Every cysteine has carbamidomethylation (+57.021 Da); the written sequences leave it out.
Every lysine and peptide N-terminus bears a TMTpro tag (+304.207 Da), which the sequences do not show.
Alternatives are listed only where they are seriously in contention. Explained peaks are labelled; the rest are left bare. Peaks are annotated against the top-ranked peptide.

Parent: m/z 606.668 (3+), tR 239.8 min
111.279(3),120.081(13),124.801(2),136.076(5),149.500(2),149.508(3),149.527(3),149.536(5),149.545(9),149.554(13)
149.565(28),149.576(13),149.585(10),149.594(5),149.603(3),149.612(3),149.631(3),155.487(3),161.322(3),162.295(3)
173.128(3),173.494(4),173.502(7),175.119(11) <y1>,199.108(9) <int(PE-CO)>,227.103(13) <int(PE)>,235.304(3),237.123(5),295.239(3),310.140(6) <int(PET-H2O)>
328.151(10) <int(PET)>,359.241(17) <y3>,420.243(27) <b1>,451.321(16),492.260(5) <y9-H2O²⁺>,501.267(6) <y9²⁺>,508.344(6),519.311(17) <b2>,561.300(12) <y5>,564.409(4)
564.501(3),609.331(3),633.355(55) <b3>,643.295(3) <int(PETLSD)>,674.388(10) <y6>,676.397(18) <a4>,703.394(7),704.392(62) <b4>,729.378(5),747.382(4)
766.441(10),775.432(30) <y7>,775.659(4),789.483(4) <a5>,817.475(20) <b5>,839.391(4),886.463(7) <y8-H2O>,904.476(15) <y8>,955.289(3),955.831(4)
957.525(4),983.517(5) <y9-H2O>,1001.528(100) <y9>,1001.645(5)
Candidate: DVNALPETLSDALR
Estimated probability: 0.99
Runners-up: nothing close
Modified residues: only the fixed ones; Formula: C72[13C]7H133N19[15N]2O27; Share of listed intensity explained: 66%; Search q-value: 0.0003; Organism: Mus musculus; Residues whose order the peaks leave open: S10-D11, A12-L13

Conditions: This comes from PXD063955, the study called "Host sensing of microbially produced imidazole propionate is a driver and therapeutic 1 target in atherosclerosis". The biological source of the sample is Mus musculus. Protease for the digest: trypsin. MS/MS on Orbitrap Fusion, fragmentation by HCD.